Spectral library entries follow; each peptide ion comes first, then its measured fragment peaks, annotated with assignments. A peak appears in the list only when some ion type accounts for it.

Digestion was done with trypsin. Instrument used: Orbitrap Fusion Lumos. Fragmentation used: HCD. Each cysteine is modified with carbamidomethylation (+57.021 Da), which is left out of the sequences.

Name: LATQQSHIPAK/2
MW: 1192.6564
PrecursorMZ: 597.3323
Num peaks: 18
129.10 19 y_1-H2O
130.09 13 y_1-NH3
147.11 22 y_1
157.13 20 a_2
185.13 22 b_2
315.20 100 y_3
428.29 13 y_4
446.24 11 y_8-NH3++
466.24 20 internal-QSHI
505.27 21 y_9++
565.34 9 y_5
652.37 14 y_6
738.39 11 a_7
748.37 9 b_7-H2O
766.38 24 b_7
780.43 25 y_7
879.46 20 b_8
1009.53 11 y_9
Match confidence: 0.99